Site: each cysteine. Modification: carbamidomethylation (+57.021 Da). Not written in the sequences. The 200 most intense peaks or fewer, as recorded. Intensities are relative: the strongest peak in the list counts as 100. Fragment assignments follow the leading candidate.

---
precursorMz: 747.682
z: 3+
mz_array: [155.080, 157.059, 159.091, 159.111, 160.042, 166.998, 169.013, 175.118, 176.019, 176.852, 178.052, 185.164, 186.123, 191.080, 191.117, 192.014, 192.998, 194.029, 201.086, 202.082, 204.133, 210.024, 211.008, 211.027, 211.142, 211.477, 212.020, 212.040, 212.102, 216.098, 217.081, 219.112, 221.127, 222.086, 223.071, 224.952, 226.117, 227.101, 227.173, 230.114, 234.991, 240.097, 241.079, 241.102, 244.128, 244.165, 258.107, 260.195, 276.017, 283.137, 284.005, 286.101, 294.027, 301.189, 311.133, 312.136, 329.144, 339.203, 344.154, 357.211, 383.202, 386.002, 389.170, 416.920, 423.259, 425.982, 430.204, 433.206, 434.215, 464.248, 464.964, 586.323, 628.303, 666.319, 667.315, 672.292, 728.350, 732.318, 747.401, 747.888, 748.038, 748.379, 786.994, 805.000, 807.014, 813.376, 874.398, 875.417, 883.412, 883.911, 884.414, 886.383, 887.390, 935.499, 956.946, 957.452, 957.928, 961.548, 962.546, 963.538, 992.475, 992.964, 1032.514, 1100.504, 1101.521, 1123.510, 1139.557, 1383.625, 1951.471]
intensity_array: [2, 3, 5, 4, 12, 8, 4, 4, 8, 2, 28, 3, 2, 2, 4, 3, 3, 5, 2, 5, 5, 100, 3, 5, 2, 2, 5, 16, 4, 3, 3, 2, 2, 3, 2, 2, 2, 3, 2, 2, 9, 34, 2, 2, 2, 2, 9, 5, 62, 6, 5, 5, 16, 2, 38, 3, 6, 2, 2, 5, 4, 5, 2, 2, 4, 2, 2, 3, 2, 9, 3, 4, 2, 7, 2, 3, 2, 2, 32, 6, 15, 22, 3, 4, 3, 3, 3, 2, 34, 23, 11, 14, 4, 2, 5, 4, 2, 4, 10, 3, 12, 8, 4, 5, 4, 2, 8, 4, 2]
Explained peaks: 230.11 [a(2)]; 240.10 [b(2)-H2O]; 241.08 [b(2)-NH3]; 241.10 [b(2)-H2O M+1]; 258.11 [b(2)]; 260.20 [y(2)]; 311.13 [b(3)-H2O]; 312.14 [b(3)-H2O M+1]; 329.14 [b(3)]; 383.20 [int(PER)]; 423.26 [y(3)]; 586.32 [y(4)]; 666.32 [int(PERPGE)]; 883.41 [y(14)^2]; 883.91 [y(14)^2 M+1]; 884.41 [y(14)^2 M+2]; 956.95 [y(15)^2]; 957.45 [y(15)^2 M+1]; 992.48 [y(16)^2]; 1100.50 [y(8)]; 1123.51 [b(10)-H2O]; 1383.63 [y(11)]
Possible sequences:
1) EQAFPERPGEPECQYYLK (prob. 99%)
Modified residues: only the fixed ones
Chemical formula: C100H145N25O32S
Monoisotopic mass: 2240.0208 Da
Share of listed intensity explained: 27%
Bond coverage: 8 of 17
Observed mass: 2240.024 Da
Stretches of unproven order: E1-Q2, P5-R7, P8-E10, P11-Q14, L17-K18

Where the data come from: The sample material stems from Arabidopsis thaliana. Anti-myc or anti-GFP magnetic bead IP from flower extracts, formaldehyde crosslinking in some; trypsin digestion; nanoLC-MS/MS on Q Exactive+ or TripleTOF 5600; spectral count quantification. Proteins were subjected to digestion with trypsin.